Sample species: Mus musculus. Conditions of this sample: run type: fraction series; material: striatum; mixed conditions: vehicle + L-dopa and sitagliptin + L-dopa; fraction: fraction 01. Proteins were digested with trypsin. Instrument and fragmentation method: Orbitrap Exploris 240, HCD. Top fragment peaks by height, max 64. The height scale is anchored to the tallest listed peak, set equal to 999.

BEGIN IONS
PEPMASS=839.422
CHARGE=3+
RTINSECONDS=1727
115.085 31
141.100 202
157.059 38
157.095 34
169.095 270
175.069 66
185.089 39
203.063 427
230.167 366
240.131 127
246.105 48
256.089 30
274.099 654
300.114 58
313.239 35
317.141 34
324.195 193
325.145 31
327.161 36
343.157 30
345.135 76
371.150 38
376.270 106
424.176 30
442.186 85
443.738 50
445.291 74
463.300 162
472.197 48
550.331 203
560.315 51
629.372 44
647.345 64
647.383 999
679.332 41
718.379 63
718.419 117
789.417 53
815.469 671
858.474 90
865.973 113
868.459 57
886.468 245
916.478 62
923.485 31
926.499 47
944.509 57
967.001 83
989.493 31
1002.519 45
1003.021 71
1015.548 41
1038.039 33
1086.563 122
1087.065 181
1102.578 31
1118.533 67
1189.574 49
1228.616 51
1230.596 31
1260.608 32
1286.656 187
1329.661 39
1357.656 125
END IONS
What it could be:
- SDAAPAASDSK[TMT6plex]PSSAEPAPSSK[TMT6plex] (99%)
Modifications: a TMT 6/10/11-plex tag on K11 and a TMT 6/10/11-plex tag on K22; Theoretical neutral mass: 2515.2808 Da; Intensity explained: 83%; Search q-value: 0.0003; Organism: Mus musculus; Residues whose order the peaks leave open: S1-D2, S10-K11, P12-S13
Ions assigned:
| m/z | ion |
|---|---|
| 376.270 | y1 |
| 463.300 | y2 |
| 550.331 | y3 |
| 647.383 | y4 |
| 324.195 | y4++ |
| 718.419 | y5 |
| 815.469 | y6 |
| 944.509 | y7 |
| 1015.548 | y8 |
| 1102.578 | y9 |
| 1286.656 | y11 |
| 865.973 | y13++ |
| 923.485 | y14++ |
| 967.001 | y15++ |
| 1002.519 | y16++ |
| 1038.039 | y17++ |
| 1086.563 | y18++ |
| 203.063 | b2 |
| 274.099 | b3 |
| 345.135 | b4 |
| 442.186 | b5 |
| 1230.596 | b11 |
| 445.291 | y2-H2O |
| 629.372 | y4-H2O |
| 926.499 | y7-H2O |
| 256.089 | b3-H2O |
| 424.176 | b5-H2O |
| 175.069 | a2 |
| 246.105 | a3 |
| 317.141 | a4 |
| 141.100 | internal AP-CO |
| 157.095 | internal PS-CO |
| 169.095 | internal AP |
| 185.089 | internal PS |
| 240.131 | internal AAP |
| 327.161 | internal PAAS |
| 343.157 | internal PSSA |
| 472.197 | internal PSSAE |
| 560.315 | internal DSK[TMT6plex] |
| 647.345 | internal SDSK[TMT6plex] |
| 230.167 | whole tag |
| 1003.021 | y16++ iso1 |
| 1087.065 | y18++ iso1 |